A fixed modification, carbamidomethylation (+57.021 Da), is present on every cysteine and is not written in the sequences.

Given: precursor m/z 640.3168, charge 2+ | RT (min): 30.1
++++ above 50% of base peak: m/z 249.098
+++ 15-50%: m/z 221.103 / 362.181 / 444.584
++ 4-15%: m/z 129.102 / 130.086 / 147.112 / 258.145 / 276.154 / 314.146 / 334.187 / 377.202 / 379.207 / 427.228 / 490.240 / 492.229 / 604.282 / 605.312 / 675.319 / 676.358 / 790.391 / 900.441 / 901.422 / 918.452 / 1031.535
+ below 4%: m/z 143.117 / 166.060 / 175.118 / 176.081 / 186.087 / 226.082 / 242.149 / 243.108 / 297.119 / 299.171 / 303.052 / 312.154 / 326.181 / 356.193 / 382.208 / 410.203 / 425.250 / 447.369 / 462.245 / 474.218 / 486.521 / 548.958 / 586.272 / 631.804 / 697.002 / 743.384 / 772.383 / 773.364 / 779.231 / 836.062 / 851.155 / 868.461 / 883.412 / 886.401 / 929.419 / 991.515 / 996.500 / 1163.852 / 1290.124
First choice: (-17.03)-QHIQNAIDTEK
Certainty: 99%
Other contenders: nothing close
PTMs: cyclisation to pyroglutamate on the N-terminus
Chemical formula: C54H86N16O20
Calculated monoisotopic mass: 1278.6204 Da
Error: -1.1 ppm
From protein: ATP synthase peripheral stalk subunit b, mitochondrial (ATP5PB, P24539)
Residues: 144-154
Organism: Homo sapiens
Measured neutral mass: 1278.619 Da
Residues whose order the peaks leave open: Q1-H2
Ions assigned: 129.102: y1-H2O, 130.086: y1-NH3, 147.112: y1, 186.087: int NA, 221.103: a2, 242.149: int IQ, 243.108: int QN, 249.098: b2, 258.145: y2-H2O, 276.154: y2, 299.171: int NAI, 314.146: int QNA, 334.187: a3, 356.193: int IQN, 362.181: b3, 377.202: y3, 379.207: int HIQ, 427.228: int IQNA, 462.245: a4, 474.218: y4-H2O, 490.240: b4, 492.229: y4, 586.272: b5-H2O, 604.282: b5, 605.312: y5, 631.804: precursor-NH3^2, 675.319: b6, 772.383: y7-H2O, 773.364: y7-NH3, 790.391: y7, 886.401: b8-NH3, 900.441: y8-H2O, 901.422: y8-NH3, 918.452: y8, 1031.535: y9

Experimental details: The sample under study is from Homo sapiens. Sample details: clinical group: histologically normal; time: adult; material: heart; extract: basic reversed-phase peptide fractionation; method: basic reversed-phase fractionation, LTQ Orbitrap Elite; fraction: 09. Fragment ions were generated by HCD.